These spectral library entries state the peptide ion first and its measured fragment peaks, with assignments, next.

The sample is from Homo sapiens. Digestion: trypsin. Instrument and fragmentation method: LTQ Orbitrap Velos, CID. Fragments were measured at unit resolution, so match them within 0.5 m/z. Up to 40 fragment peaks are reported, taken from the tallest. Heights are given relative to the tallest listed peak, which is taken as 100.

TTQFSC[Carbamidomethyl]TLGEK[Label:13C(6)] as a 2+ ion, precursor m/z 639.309
239.2 11
296.4 9
339.4 9 y3
409.4 38
478.4 9 b4
494.5 7
504.2 13
522.4 100
529.4 37 y9-H2O²⁺
537.5 6 a5
538.4 44 y9²⁺
548.2 7
560.6 8
580.5 10
585.6 7
586.5 14
588.9 8 y10²⁺
604.3 7
607.6 12
608.4 15
609.0 12
617.7 11
620.6 14
621.5 47
622.4 8
626.6 11
627.6 10
629.7 36
630.6 87 prec-H2O²⁺
632.6 11
713.5 9 y6
729.5 8
800.5 26 y7
801.5 7 y7+i
805.8 9
848.2 7
870.2 9
947.6 34 y8
948.6 13 y8+i
1075.6 16 y9
Reliability: confident, 99%